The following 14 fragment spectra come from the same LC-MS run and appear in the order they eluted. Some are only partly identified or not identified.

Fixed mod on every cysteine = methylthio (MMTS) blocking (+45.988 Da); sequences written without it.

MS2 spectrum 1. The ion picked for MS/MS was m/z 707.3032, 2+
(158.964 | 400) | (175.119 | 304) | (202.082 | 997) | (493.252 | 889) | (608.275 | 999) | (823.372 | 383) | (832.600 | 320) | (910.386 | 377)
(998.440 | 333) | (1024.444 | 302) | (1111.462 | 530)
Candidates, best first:
  SNTSNSNTN(deam)GNFR 0.98
Mods: deamidation on N9
Matched intensity: 82%
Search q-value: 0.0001
From protein: KH domain-containing protein YLL032C (YLL032C, Q07834)
Precursor neutral mass: 1412.592 Da
Fragment assignments: y1 (175.119); y4 (493.252); y5 (608.275); y7 (823.372); y8 (910.386); y9 (1024.444); y10 (1111.462); b2 (202.082)

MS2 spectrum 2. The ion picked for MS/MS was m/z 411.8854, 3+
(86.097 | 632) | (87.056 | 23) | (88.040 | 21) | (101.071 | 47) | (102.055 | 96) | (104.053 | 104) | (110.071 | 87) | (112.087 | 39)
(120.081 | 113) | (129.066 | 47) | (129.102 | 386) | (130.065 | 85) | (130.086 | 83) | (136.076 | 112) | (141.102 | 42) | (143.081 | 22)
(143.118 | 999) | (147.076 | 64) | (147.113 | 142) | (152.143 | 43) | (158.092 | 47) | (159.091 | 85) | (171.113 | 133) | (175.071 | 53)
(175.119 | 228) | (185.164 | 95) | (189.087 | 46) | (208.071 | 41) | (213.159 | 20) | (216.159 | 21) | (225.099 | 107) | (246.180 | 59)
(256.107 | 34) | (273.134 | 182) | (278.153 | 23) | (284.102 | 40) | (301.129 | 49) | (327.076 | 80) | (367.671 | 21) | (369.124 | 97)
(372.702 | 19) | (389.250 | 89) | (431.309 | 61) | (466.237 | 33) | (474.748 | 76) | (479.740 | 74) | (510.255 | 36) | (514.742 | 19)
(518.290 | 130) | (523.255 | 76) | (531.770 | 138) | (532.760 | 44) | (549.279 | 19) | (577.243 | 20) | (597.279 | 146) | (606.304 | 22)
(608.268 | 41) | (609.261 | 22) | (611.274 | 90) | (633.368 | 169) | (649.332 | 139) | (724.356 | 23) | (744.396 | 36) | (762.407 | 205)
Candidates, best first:
  GINWESDKKR via the M+1 peak 0.99
Mods: none
Matched intensity: 53%
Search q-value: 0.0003
From protein: Phospholipid-transporting ATPase accessory subunit LEM3 (LEM3, P42838)
Precursor neutral mass: 1232.634 Da (M+1 peak)
Fragment assignments: y1 (175.119); y3 (431.309); y3²⁺ (216.159); y5 (633.368); y6 (762.407); y7²⁺ (474.748); y8²⁺ (531.770); b2 (171.113); y1-NH3 (158.092); y6-H2O (744.396); y6-H2O²⁺ (372.702); y7-NH3²⁺ (466.237); y8-NH3²⁺ (523.255); a2 (143.118); NW-CO internal (273.134); NW internal (301.129); imm L/I (86.097); imm N (87.056); imm D (88.040); imm E (102.055); imm R-NH3 (112.087); imm W (159.091)

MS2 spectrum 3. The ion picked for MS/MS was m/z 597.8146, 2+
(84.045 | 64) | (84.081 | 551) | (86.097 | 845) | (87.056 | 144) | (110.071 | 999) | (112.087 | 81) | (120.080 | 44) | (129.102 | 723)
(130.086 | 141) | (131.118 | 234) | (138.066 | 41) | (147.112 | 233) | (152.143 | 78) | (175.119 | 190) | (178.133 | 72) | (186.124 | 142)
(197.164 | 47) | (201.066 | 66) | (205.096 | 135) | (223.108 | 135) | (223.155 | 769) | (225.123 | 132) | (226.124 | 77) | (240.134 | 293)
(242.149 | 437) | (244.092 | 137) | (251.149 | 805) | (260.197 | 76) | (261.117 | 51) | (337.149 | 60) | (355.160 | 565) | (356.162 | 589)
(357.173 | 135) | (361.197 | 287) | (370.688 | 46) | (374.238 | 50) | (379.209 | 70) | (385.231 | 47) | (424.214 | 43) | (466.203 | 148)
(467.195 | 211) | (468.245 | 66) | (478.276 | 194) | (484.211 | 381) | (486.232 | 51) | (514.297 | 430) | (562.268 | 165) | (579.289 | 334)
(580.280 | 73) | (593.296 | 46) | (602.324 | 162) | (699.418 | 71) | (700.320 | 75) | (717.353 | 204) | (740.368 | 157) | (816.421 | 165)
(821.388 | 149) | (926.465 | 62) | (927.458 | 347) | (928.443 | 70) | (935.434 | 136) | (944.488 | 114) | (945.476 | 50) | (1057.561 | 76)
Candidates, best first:
  HLQVN(deam)NNNLK 0.95
Mods: deamidation on N5
Matched intensity: 58%
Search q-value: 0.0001
From protein: Uncharacterized protein YHR097C (YHR097C, P38809)
Precursor neutral mass: 1193.615 Da
Fragment assignments: y1 (147.112); y2 (260.197); y3 (374.238); y5 (602.324); y6 (717.353); y7 (816.421); y8 (944.488); y9 (1057.561); b2 (251.149); b3 (379.209); b4 (478.276); b5 (593.296); b7 (821.388); b8 (935.434); y1-H2O (129.102); y1-NH3 (130.086); y6-NH3 (700.320); y8-NH3 (927.458); b3-H2O (361.197); a2 (223.155); LQ internal (242.149); imm Q-NH3 (84.045); imm K-NH3 (84.081); imm L/I (86.097); imm N (87.056); imm H (110.071)

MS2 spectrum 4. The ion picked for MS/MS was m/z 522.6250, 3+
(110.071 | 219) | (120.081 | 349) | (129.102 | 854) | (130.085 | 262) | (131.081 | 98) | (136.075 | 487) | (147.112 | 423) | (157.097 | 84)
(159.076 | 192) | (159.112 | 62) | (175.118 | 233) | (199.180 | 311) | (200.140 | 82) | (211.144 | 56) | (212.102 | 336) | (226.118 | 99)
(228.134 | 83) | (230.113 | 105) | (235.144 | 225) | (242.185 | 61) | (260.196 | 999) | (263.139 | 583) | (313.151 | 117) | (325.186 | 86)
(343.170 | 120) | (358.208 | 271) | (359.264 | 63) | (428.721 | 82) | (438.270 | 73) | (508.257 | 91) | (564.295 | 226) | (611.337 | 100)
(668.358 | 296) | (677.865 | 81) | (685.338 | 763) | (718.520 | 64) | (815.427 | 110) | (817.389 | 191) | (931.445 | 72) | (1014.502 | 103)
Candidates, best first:
  IPNILSNKPGQNNR via the M+1 peak 0.90
Mods: none
Matched intensity: 19%
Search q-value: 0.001
From protein: Exosome complex exonuclease RRP6 (RRP6, Q12149)
Precursor neutral mass: 1564.853 Da (M+1 peak)
Fragment assignments: y1 (175.118); y6 (685.338); y6²⁺ (343.170); y9 (1014.502); y10²⁺ (564.295); y12²⁺ (677.865); b2 (211.144); b3 (325.186); b4 (438.270)

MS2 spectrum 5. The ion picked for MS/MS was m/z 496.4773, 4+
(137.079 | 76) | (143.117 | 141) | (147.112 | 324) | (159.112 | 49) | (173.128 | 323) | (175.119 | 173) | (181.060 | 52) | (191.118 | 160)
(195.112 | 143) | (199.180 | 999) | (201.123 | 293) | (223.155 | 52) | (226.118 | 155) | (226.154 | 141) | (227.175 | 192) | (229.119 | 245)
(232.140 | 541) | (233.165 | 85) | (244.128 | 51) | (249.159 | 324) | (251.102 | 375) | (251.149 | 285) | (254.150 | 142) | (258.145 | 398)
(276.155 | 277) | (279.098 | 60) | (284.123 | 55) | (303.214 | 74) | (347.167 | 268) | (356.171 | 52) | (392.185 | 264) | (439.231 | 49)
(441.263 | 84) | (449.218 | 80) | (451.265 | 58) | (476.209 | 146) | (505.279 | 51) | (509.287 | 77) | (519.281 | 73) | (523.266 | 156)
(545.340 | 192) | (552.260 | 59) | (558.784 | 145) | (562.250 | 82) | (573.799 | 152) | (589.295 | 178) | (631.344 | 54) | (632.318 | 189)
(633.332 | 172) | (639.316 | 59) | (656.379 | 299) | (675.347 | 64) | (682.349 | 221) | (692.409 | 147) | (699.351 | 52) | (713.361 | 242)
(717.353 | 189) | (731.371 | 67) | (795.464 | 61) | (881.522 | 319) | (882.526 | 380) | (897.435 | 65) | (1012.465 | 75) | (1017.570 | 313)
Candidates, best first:
  CSIHLAGLEDSQYKDEK via the M+1 peak 0.60
Precursor neutral mass: 1981.880 Da (M+1 peak)
Fragment assignments: y1 (147.112); y2 (276.155); y4 (519.281); y5 (682.349); y7 (897.435); y7²⁺ (449.218); y8 (1012.465); y2-H2O (258.145); y9-H2O²⁺ (562.250)

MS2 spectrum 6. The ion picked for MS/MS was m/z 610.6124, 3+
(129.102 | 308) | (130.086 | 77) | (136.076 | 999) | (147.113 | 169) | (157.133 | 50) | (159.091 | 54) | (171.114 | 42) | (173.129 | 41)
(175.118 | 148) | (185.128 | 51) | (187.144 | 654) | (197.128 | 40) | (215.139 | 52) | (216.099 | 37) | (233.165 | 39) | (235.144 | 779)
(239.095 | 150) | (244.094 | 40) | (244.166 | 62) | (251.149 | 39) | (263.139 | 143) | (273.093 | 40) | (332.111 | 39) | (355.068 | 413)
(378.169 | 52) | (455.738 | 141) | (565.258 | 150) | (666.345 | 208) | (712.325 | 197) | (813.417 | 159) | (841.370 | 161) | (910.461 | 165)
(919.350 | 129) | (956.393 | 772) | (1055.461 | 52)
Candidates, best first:
  DKTNETDDPFENYLK via the M+1 peak 0.90
Mods: none
Matched intensity: 36%
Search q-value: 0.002
From protein: Vacuolar protein sorting-associated protein 52 (VPS52, P39904)
Precursor neutral mass: 1828.815 Da (M+1 peak)
Fragment assignments: y1 (147.113); y5 (666.345); y6 (813.417); y7 (910.461); y7²⁺ (455.738); b8 (919.350); y1-H2O (129.102); y1-NH3 (130.086); TDD internal (332.111); imm Y (136.076)

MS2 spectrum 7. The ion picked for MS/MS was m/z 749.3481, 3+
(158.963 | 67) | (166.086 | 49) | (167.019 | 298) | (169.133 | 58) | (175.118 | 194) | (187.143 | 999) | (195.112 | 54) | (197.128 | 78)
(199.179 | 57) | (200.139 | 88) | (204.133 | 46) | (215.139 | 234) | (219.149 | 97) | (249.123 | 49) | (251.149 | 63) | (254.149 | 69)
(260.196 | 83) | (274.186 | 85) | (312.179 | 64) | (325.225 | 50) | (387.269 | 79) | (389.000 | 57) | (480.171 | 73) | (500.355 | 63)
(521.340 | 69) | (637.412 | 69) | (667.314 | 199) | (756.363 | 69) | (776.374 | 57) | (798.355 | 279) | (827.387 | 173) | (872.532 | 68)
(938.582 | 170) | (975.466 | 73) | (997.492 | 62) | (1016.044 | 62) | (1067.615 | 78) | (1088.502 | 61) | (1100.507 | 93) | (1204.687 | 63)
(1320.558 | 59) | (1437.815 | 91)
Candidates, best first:
  HLSSNQMYTDAAVAYEM(ox)LGK via the M+1 peak 0.90
Mods: oxidation on M17
Matched intensity: 18%
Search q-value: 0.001
From protein: Elongator complex protein 1 (IKI3, Q06706)
Precursor neutral mass: 2245.022 Da (M+1 peak)
Fragment assignments: y2 (204.133); y6 (756.363); y7 (827.387); y9 (997.492); b2 (251.149); b6 (667.314); b7 (798.355)

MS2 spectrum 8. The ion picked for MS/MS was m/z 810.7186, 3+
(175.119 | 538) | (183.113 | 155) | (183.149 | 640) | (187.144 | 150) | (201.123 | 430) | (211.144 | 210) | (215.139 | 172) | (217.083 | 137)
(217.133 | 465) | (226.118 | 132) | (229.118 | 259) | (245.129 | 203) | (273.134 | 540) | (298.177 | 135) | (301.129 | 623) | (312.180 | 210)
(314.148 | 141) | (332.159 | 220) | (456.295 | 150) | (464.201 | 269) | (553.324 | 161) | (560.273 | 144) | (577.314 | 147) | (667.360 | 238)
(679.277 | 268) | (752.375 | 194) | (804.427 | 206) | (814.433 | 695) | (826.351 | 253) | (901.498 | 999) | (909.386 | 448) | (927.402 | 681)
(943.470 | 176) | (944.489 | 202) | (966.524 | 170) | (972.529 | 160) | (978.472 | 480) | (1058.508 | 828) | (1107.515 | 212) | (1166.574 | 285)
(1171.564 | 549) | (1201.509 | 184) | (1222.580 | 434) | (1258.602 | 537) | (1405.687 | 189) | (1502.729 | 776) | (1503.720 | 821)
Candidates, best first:
  HYYSQFTPFSLDEFNQIHR via the M+1 peak 0.99
Mods: none
Matched intensity: 67%
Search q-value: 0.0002
From protein: 6-phosphofructo-2-kinase 2 (PFK27, Q12471)
Precursor neutral mass: 2429.134 Da (M+1 peak)
Fragment assignments: y1 (175.119); y2 (312.180); y4 (553.324); y5 (667.360); y6 (814.433); y7 (943.470); y8 (1058.508); y9 (1171.564); y10 (1258.602); y11 (1405.687); y12 (1502.729); b2 (301.129); b3 (464.201); b5 (679.277); b6 (826.351); b7 (927.402); b7-H2O (909.386); a2 (273.134); SL-H2O internal (183.113); SL internal (201.123); PF-CO internal (217.133); LD internal (229.118); PF internal (245.129); PFS-H2O internal (314.148); PFS internal (332.159); PFSLD internal (560.273); y12 M+1 (1503.720)

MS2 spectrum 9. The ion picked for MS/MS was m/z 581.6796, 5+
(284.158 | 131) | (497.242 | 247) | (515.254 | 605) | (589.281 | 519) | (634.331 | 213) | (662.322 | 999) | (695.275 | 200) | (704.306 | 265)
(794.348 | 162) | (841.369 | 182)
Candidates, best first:
  RAEASFWTAEEIDLSKDIHDWNNR via the M+1 peak 0.60
Precursor neutral mass: 2903.362 Da (M+1 peak)
Fragment assignments: y4 (589.281); y5 (704.306); y6 (841.369); b5 (515.254); b6 (662.322); b5-H2O (497.242); a6 (634.331)

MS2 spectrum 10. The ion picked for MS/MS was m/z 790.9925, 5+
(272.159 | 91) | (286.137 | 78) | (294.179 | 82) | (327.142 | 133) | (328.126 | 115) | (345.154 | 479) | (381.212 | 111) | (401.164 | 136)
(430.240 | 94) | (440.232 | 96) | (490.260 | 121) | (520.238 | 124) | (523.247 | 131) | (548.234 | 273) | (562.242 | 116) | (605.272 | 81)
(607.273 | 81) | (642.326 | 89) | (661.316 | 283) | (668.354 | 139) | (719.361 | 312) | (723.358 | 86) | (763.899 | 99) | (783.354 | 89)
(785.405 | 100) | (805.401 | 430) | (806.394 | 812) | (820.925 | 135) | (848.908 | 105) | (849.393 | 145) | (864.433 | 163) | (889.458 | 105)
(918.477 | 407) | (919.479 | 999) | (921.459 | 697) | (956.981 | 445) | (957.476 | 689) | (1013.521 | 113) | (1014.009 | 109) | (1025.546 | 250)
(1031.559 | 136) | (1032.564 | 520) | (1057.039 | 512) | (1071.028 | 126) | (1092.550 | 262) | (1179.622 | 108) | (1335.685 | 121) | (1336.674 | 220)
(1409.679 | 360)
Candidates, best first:
  WENKEHPEFGETVLLSEQVSHHPPVTAFSIFNDK via the M+2 peak 0.50
  WEN(deam)KEHPEFGETVLLSEQVSHHPPVTAFSIFNDK via the M+1 peak 0.10
The extra dalton could be deamidation or an isotope peak.
Precursor neutral mass: 3949.926 Da (M+2 peak)
Fragment assignments for the first candidate: y4 (523.247); y6 (723.358); y12 (1335.685); y12²⁺ (668.354); y14²⁺ (805.401); b14²⁺ (848.908); y16-H2O²⁺ (889.458); b13-H2O²⁺ (783.354)

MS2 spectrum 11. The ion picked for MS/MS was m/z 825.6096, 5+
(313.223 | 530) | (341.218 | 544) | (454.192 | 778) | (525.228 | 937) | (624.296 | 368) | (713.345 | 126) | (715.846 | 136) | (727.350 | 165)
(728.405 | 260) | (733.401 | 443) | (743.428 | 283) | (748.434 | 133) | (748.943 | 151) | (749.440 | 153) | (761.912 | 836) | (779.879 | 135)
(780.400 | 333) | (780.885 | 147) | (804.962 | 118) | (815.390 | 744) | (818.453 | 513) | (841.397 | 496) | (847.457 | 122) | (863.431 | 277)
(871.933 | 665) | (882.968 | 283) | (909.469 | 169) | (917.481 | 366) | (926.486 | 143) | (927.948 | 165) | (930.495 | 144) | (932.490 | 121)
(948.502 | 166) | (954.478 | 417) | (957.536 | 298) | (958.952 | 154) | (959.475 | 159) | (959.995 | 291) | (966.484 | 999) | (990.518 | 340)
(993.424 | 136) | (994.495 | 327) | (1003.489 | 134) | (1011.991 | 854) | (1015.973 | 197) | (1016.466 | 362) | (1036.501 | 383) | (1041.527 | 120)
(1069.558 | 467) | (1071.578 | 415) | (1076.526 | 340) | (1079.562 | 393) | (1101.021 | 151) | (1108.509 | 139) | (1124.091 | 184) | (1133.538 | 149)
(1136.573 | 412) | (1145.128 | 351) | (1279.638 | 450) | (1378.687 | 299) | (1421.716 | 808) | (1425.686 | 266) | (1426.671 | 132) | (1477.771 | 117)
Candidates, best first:
  TELVHGPITMGLGSTTFLDGAPASSAAIEQDVINHAQESR via the M+3 peak 0.90
Mods: none
Matched intensity: 24%
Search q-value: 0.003
From protein: Uncharacterized protein YHR097C (YHR097C, P38809)
Precursor neutral mass: 4123.012 Da (M+3 peak)
Fragment assignments: y6 (727.350); y7 (841.397); y8 (954.478); y12 (1425.686); y12²⁺ (713.345); y17²⁺ (927.948); y19²⁺ (1011.991); y22²⁺ (1133.538); b8 (847.457); b9 (948.502); b10 (1079.562); b11 (1136.573); b17²⁺ (871.933); y9-NH3 (1036.501); y19-NH3²⁺ (1003.489); b9-H2O (930.495)

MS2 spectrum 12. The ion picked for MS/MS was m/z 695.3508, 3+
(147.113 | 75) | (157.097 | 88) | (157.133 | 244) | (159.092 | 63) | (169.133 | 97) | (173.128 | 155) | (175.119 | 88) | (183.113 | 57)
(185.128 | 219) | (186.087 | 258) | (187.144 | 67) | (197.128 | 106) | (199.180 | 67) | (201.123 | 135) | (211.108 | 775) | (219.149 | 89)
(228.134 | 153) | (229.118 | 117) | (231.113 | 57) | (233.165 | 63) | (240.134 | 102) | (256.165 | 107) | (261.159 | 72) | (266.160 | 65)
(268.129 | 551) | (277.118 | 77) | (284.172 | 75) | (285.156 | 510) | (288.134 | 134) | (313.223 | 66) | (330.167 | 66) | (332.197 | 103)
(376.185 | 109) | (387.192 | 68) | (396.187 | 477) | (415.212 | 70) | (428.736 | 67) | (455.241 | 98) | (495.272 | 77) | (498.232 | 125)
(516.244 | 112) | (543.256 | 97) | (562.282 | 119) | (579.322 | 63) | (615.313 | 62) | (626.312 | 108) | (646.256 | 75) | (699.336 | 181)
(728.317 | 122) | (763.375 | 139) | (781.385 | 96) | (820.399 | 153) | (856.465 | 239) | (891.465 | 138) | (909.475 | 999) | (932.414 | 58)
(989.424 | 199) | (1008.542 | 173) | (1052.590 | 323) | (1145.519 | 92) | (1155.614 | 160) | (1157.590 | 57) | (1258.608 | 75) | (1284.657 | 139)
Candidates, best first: none found
Precursor neutral mass: 2083.031 Da

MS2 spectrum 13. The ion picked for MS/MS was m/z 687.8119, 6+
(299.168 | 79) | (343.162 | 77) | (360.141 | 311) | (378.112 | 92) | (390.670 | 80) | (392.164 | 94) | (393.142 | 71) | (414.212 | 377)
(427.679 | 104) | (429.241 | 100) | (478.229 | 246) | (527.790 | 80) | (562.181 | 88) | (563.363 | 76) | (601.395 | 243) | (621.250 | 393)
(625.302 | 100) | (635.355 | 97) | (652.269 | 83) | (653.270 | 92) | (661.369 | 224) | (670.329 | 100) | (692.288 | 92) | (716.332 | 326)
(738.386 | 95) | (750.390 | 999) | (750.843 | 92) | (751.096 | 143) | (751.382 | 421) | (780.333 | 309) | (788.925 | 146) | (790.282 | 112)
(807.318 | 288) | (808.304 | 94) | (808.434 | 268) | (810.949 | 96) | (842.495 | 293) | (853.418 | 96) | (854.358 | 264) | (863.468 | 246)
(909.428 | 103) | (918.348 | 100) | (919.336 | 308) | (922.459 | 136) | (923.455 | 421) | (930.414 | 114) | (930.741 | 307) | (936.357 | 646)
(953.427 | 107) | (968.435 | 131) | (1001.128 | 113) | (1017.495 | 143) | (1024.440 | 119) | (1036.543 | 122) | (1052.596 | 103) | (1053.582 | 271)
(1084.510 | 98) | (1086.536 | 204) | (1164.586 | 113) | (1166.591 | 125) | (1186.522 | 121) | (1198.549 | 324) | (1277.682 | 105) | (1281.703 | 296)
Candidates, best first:
  LDNYDADEIAPLCIEHDLKEEAFEIYDKHEM(ox)YGK via the M+3 peak 0.60
Precursor neutral mass: 4120.828 Da (M+3 peak)
Fragment assignments: y6 (780.333); y6²⁺ (390.670); y9 (1186.522); y22³⁺ (930.414); b3 (343.162); b5 (621.250); b6 (692.288); b7 (807.318); b8 (936.357); y6-CH4SO (716.332); b7-NH3 (790.282); b8-H2O (918.348); b8-NH3 (919.336); PLC internal (360.141); DNY internal (393.142); y22³⁺ M+1 (930.741)

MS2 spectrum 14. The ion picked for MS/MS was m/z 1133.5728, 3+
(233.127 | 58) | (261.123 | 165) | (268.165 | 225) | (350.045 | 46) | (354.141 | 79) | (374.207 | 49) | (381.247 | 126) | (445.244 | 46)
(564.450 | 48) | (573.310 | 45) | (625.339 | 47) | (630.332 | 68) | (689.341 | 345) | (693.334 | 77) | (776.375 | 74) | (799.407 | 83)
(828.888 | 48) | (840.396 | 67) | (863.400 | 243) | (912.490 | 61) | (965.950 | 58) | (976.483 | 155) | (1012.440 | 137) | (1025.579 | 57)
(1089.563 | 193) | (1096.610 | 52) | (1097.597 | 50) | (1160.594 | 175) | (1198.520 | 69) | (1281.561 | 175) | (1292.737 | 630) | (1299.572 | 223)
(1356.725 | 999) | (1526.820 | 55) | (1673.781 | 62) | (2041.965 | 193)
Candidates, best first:
  VDNVHQFGDWTPYLAQGIPVAIISSPGVM(ox)NR via the M+1 peak 0.80
  VDNVHQFGDWTPYLAQGIPVAIISSP(ox)GVMNR via the M+1 peak 0.05
The site of the modification is ambiguous.
From protein: Uncharacterized protein TRE1 (TRE1, Q08919)
Precursor neutral mass: 3397.697 Da (M+1 peak)
Fragment assignments for the first candidate: y6 (689.341); y7 (776.375); y8 (863.400); y9 (976.483); y10 (1089.563); y11 (1160.594); y12²⁺ (630.332); y13 (1356.725); y15 (1526.820); b6 (693.334); b7 (840.396); b9 (1012.440); b10 (1198.520); b11 (1299.572); b18 (2041.965); y6-CH4SO (625.339); y8-CH4SO (799.407); y9-CH4SO (912.490); y11-CH4SO (1096.610); b11-H2O (1281.561); PY-CO internal (233.127); PY internal (261.123); GIP internal (268.165); PYL internal (374.207); IPVA internal (381.247); PYLA internal (445.244)

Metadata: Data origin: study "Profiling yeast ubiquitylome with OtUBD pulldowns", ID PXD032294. Taxonomy: Saccharomyces cerevisiae. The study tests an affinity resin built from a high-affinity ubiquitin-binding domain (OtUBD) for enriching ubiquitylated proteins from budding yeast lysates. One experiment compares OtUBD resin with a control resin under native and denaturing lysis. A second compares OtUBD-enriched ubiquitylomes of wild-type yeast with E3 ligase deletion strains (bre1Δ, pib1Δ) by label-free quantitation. Yeast grown in YPD to mid-log phase and lysed by cryogrinding with NEM. Lysate was native or urea-denatured, then pulled down with OtUBD or control resin and eluted with glycine pH 2.5. Proteins were MMTS-alkylated, trypsin-digested and analysed by LC-MS/MS on a Q Exactive. Conditions of this sample: material: whole cell lysate, affinity pulldown eluate; medium: YPD; time: mid-exponential phase. Digestion of the proteins employed trypsin. Spectrometer: Q Exactive.